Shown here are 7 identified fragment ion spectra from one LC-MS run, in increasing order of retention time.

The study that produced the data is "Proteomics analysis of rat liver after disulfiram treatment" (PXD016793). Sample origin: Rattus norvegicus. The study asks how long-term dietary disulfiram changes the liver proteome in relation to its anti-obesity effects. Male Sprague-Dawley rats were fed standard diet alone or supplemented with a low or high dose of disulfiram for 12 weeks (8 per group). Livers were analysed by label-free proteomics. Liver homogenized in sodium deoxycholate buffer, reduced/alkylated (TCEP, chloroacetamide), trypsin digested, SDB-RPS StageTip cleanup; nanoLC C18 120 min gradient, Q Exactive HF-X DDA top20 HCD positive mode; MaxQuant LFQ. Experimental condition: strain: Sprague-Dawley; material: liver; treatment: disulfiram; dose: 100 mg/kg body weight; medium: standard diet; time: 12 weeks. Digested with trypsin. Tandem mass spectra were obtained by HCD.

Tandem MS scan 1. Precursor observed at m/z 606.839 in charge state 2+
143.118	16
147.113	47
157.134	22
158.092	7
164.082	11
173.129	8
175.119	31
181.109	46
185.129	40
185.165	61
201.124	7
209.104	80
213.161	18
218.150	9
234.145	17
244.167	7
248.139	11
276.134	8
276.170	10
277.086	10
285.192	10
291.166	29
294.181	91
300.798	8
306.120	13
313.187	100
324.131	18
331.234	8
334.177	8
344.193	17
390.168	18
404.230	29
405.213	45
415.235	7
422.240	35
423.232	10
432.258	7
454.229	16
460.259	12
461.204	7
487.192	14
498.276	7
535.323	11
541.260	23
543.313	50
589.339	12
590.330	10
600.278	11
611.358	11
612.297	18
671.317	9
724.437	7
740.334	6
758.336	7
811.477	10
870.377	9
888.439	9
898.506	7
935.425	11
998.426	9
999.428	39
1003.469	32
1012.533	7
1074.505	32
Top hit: VTNSSIIVSHR - very likely
Modifications: none; Calculated mass: 1211.6622 Da; Matched intensity: 7%; Protein match: F-box only protein 6 (Fbxo6, Q923V4); Precursor neutral mass: 1211.663 Da
Identified fragments:
143.118	16	?
147.113	47	?
157.134	22	?
158.092	7	y1-NH3
164.082	11	?
173.129	8	a2
175.119	31	y1
181.109	46	?
185.129	40	?
185.165	61	?
201.124	7	b2
209.104	80	?
213.161	18	?
218.150	9	?
234.145	17	?
244.167	7	?
248.139	11	?
276.134	8	?
276.170	10	?
277.086	10	?
285.192	10	?
291.166	29	?
294.181	91	?
300.798	8	?
306.120	13	?
313.187	100	?
324.131	18	?
331.234	8	?
334.177	8	?
344.193	17	?
390.168	18	?
404.230	29	?
405.213	45	?
415.235	7	?
422.240	35	?
423.232	10	?
432.258	7	?
454.229	16	?
460.259	12	?
461.204	7	?
487.192	14	?
498.276	7	y4
535.323	11	?
541.260	23	?
543.313	50	?
589.339	12	?
590.330	10	?
600.278	11	?
611.358	11	y5
612.297	18	?
671.317	9	?
724.437	7	y6
740.334	6	?
758.336	7	?
811.477	10	y7
870.377	9	?
888.439	9	?
898.506	7	y8
935.425	11	?
998.426	9	?
999.428	39	?
1003.469	32	?
1012.533	7	?
1074.505	32	?

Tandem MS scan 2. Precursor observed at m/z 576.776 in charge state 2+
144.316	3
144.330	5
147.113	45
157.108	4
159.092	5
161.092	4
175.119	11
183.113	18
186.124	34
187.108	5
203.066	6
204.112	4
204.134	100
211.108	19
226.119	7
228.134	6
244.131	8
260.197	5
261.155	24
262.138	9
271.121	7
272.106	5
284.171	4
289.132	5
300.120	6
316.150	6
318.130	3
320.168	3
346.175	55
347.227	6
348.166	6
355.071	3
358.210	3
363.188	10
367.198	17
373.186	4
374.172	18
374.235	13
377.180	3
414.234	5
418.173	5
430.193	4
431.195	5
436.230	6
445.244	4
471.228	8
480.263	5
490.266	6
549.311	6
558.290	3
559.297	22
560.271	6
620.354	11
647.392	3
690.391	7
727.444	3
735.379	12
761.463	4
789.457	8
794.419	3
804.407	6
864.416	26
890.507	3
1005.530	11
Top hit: C(+57.02)KEDAIFNR - very likely
Modifications: carbamidomethylation on C1; Calculated mass: 1151.5393 Da; Matched intensity: 14%; Precursor neutral mass: 1151.537 Da
Identified fragments:
144.316	3	?
144.330	5	?
147.113	45	?
157.108	4	y1-H2O
159.092	5	?
161.092	4	?
175.119	11	y1
183.113	18	?
186.124	34	?
187.108	5	?
203.066	6	?
204.112	4	?
204.134	100	?
211.108	19	?
226.119	7	?
228.134	6	?
244.131	8	?
260.197	5	?
261.155	24	?
262.138	9	?
271.121	7	b2-H2O
272.106	5	b2-NH3
284.171	4	?
289.132	5	b2
300.120	6	?
316.150	6	?
318.130	3	?
320.168	3	?
346.175	55	?
347.227	6	?
348.166	6	?
355.071	3	?
358.210	3	?
363.188	10	?
367.198	17	?
373.186	4	?
374.172	18	?
374.235	13	?
377.180	3	?
414.234	5	?
418.173	5	b3
430.193	4	?
431.195	5	?
436.230	6	y3
445.244	4	?
471.228	8	?
480.263	5	?
490.266	6	?
549.311	6	y4
558.290	3	?
559.297	22	?
560.271	6	?
620.354	11	y5
647.392	3	?
690.391	7	?
727.444	3	?
735.379	12	y6
761.463	4	?
789.457	8	?
794.419	3	?
804.407	6	?
864.416	26	y7
890.507	3	?
1005.530	11	?
Likely interfering peptide: RPPEPLVTDK (2+, m/z 576.32): 147.113 -> y1; 262.138 -> y2; 363.188 -> y3; 690.391 -> b6; 789.457 -> b7; 890.507 -> b8; 1005.530 -> b9

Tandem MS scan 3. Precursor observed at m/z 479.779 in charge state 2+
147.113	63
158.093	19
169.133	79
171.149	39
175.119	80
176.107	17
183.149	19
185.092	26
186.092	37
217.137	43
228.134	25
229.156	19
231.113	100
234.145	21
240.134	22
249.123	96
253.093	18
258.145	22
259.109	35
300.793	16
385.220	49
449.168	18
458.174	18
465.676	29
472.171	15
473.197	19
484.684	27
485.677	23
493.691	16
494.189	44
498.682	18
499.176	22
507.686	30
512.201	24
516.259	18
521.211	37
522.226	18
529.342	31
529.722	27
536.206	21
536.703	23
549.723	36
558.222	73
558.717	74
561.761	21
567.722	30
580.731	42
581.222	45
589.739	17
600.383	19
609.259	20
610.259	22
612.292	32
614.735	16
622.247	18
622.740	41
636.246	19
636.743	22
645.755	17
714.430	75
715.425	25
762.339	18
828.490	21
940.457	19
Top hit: LMNAAVALR - very likely
Modifications: none; Calculated mass: 957.5430 Da; Matched intensity: 13%; Protein match: Threonine aldolase 1 (Tha1, M0R6H1); Precursor neutral mass: 957.543 Da
Identified fragments:
147.113	63	?
158.093	19	y1-NH3
169.133	79	?
171.149	39	?
175.119	80	y1
176.107	17	?
183.149	19	?
185.092	26	?
186.092	37	?
217.137	43	a2
228.134	25	?
229.156	19	?
231.113	100	?
234.145	21	?
240.134	22	?
249.123	96	?
253.093	18	?
258.145	22	?
259.109	35	?
300.793	16	?
385.220	49	?
449.168	18	?
458.174	18	?
465.676	29	?
472.171	15	?
473.197	19	?
484.684	27	?
485.677	23	?
493.691	16	?
494.189	44	?
498.682	18	?
499.176	22	?
507.686	30	?
512.201	24	?
516.259	18	?
521.211	37	?
522.226	18	?
529.342	31	y5
529.722	27	?
536.206	21	?
536.703	23	?
549.723	36	?
558.222	73	?
558.717	74	?
561.761	21	?
567.722	30	?
580.731	42	?
581.222	45	?
589.739	17	?
600.383	19	y6
609.259	20	?
610.259	22	?
612.292	32	?
614.735	16	?
622.247	18	?
622.740	41	?
636.246	19	?
636.743	22	?
645.755	17	?
714.430	75	y7
715.425	25	?
762.339	18	?
828.490	21	?
940.457	19	?

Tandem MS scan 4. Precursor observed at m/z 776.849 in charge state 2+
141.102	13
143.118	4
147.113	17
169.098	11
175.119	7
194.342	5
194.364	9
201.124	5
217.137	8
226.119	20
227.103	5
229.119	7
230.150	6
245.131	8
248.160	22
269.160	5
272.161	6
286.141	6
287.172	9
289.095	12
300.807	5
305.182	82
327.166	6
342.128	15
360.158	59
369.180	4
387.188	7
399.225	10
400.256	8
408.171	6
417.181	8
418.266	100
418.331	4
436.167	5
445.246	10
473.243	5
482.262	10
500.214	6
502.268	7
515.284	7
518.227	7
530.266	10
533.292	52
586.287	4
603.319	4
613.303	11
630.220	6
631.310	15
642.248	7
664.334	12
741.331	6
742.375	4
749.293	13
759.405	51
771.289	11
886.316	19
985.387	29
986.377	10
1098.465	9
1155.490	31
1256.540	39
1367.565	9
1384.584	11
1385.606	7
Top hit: APQTGIVDEC(+57.02)C(+57.02)FR - near certain
Modifications: carbamidomethylation on C10 and carbamidomethylation on C11; Calculated mass: 1551.6810 Da; Matched intensity: 24%; Protein match: Insulin-like growth factor 1 (Igf1, P08025); Precursor neutral mass: 1551.683 Da
Identified fragments:
141.102	13	a2
143.118	4	?
147.113	17	?
169.098	11	b2
175.119	7	y1
194.342	5	?
194.364	9	?
201.124	5	?
217.137	8	?
226.119	20	?
227.103	5	?
229.119	7	?
230.150	6	?
245.131	8	?
248.160	22	?
269.160	5	a3
272.161	6	internal TGI
286.141	6	?
287.172	9	?
289.095	12	?
300.807	5	?
305.182	82	?
327.166	6	internal PQT
342.128	15	?
360.158	59	?
369.180	4	?
387.188	7	?
399.225	10	?
400.256	8	?
408.171	6	?
417.181	8	?
418.266	100	?
418.331	4	?
436.167	5	?
445.246	10	?
473.243	5	?
482.262	10	?
500.214	6	?
502.268	7	?
515.284	7	?
518.227	7	?
530.266	10	?
533.292	52	?
586.287	4	?
603.319	4	?
613.303	11	?
630.220	6	?
631.310	15	?
642.248	7	y4
664.334	12	?
741.331	6	y12²⁺
742.375	4	?
749.293	13	?
759.405	51	?
771.289	11	y5
886.316	19	y6
985.387	29	y7
986.377	10	?
1098.465	9	y8
1155.490	31	y9
1256.540	39	y10
1367.565	9	y11-NH3
1384.584	11	y11
1385.606	7	?

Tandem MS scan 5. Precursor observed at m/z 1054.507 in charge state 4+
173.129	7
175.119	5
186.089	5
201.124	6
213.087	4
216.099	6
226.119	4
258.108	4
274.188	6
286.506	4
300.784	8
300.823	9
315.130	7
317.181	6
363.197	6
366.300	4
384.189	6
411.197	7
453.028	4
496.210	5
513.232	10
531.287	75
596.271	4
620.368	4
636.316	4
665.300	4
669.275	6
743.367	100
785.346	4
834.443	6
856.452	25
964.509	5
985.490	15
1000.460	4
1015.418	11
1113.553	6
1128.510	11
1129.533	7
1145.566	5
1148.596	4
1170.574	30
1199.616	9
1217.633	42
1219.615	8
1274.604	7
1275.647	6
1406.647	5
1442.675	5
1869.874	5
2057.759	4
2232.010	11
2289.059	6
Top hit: TVAQVHPTPGTQPQGQEESC(+57.02)VPASQETSLGQEIPDPASTR - very likely
Modifications: carbamidomethylation on C20; Calculated mass: 4213.9822 Da; Matched intensity: 72%; Protein match: A-kinase anchor protein 1, mitochondrial (Akap1, O88884); Precursor neutral mass: 4213.999 Da
Identified fragments:
173.129	7	a2
175.119	5	y1
186.089	5	internal QG
201.124	6	b2
213.087	4	internal PD
216.099	6	internal SQ
226.119	4	internal QP
258.108	4	internal QE
274.188	6	?
286.506	4	?
300.784	8	?
300.823	9	?
315.130	7	internal GQE
317.181	6	?
363.197	6	y3
366.300	4	?
384.189	6	internal PGTQ
411.197	7	internal QPQG
453.028	4	?
496.210	5	?
513.232	10	internal PASQE
531.287	75	y5
596.271	4	?
620.368	4	?
636.316	4	?
665.300	4	?
669.275	6	?
743.367	100	y7
785.346	4	?
834.443	6	b8
856.452	25	y8
964.509	5	?
985.490	15	y9
1000.460	4	?
1015.418	11	?
1113.553	6	y10
1128.510	11	?
1129.533	7	?
1145.566	5	?
1148.596	4	?
1170.574	30	y11
1199.616	9	b12-H2O
1217.633	42	b12
1219.615	8	?
1274.604	7	?
1275.647	6	?
1406.647	5	?
1442.675	5	y27-NH3²⁺
1869.874	5	y18-NH3
2057.759	4	?
2232.010	11	b21
2289.059	6	?

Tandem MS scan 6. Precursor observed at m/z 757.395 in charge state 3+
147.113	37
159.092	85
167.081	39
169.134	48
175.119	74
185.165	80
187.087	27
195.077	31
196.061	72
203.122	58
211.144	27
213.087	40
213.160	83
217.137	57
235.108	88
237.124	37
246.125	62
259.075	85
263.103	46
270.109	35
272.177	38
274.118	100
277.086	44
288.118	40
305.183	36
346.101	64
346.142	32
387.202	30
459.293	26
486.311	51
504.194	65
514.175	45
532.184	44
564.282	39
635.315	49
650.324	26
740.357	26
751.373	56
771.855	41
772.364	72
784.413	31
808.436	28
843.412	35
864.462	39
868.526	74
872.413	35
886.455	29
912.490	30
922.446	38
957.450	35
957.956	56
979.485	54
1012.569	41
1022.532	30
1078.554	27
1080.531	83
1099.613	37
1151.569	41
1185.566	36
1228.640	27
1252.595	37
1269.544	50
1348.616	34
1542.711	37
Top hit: VLVMDEGQVAESGSPAQLLAQK - very likely
Modifications: none; Calculated mass: 2269.1624 Da; Matched intensity: 14%; Protein match: ATP-binding cassette sub-family C member 6 (Abcc6, O88269); Precursor neutral mass: 2269.163 Da
Identified fragments:
147.113	37	y1
159.092	85	?
167.081	39	?
169.134	48	?
175.119	74	?
185.165	80	a2
187.087	27	?
195.077	31	?
196.061	72	?
203.122	58	?
211.144	27	?
213.087	40	?
213.160	83	b2
217.137	57	?
235.108	88	?
237.124	37	?
246.125	62	?
259.075	85	?
263.103	46	?
270.109	35	?
272.177	38	?
274.118	100	?
277.086	44	?
288.118	40	?
305.183	36	?
346.101	64	?
346.142	32	?
387.202	30	?
459.293	26	y4
486.311	51	?
504.194	65	?
514.175	45	?
532.184	44	?
564.282	39	?
635.315	49	?
650.324	26	?
740.357	26	?
751.373	56	?
771.855	41	?
772.364	72	?
784.413	31	?
808.436	28	?
843.412	35	?
864.462	39	?
868.526	74	y8
872.413	35	b8
886.455	29	?
912.490	30	?
922.446	38	?
957.450	35	?
957.956	56	?
979.485	54	?
1012.569	41	y10
1022.532	30	?
1078.554	27	?
1080.531	83	?
1099.613	37	y11
1151.569	41	?
1185.566	36	?
1228.640	27	?
1252.595	37	?
1269.544	50	?
1348.616	34	?
1542.711	37	?

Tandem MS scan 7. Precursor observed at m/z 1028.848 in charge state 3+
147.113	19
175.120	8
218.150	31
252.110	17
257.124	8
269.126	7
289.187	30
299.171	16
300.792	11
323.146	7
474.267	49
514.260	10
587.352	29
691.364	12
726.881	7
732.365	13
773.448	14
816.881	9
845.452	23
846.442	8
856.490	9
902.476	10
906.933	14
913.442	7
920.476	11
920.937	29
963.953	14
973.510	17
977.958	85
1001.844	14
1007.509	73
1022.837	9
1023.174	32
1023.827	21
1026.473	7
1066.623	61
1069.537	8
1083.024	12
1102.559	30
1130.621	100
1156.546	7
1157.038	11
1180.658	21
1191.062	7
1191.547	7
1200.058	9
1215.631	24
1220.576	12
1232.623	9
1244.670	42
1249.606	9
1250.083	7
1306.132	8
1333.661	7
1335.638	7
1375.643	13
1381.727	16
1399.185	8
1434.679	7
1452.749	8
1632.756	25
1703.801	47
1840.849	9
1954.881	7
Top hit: ERVEAFLGAELC(+57.02)QEAHNPIM(+15.99)SVLGQAAK - very likely
Modifications: carbamidomethylation on C12 and oxidation on M20; Calculated mass: 3083.5168 Da; Matched intensity: 87%; Protein match: Glutathione S-transferase theta-2 (Gstt2, P30713); Precursor neutral mass: 3083.522 Da
Identified fragments:
147.113	19	y1
175.120	8	?
218.150	31	y2
252.110	17	internal HN
257.124	8	internal GQA
269.126	7	b2-NH3
289.187	30	y3
299.171	16	internal LGQ
300.792	11	?
323.146	7	internal AHN
474.267	49	y5
514.260	10	b4
587.352	29	y6
691.364	12	y13²⁺
726.881	7	y14²⁺
732.365	13	b6
773.448	14	y8
816.881	9	b14²⁺
845.452	23	b7
846.442	8	y16-H2O²⁺
856.490	9	y9-CH4SO
902.476	10	b8
906.933	14	?
913.442	7	?
920.476	11	y9
920.937	29	b16²⁺
963.953	14	?
973.510	17	b9
977.958	85	b17²⁺
1001.844	14	?
1007.509	73	p-CH4SO³⁺
1022.837	9	p-H2O³⁺
1023.174	32	p-NH3³⁺
1023.827	21	?
1026.473	7	b18²⁺
1066.623	61	y11-CH4SO
1069.537	8	?
1083.024	12	b19²⁺
1102.559	30	b10
1130.621	100	y11
1156.546	7	b20²⁺
1157.038	11	b20²⁺ 13C
1180.658	21	y12-CH4SO
1191.062	7	b21-H2O²⁺
1191.547	7	b21-NH3²⁺
1200.058	9	b21²⁺
1215.631	24	b11
1220.576	12	?
1232.623	9	?
1244.670	42	y12
1249.606	9	b22²⁺
1250.083	7	?
1306.132	8	b23²⁺
1333.661	7	?
1335.638	7	?
1375.643	13	b12
1381.727	16	y13
1399.185	8	?
1434.679	7	?
1452.749	8	y14
1632.756	25	b14
1703.801	47	b15
1840.849	9	b16
1954.881	7	b17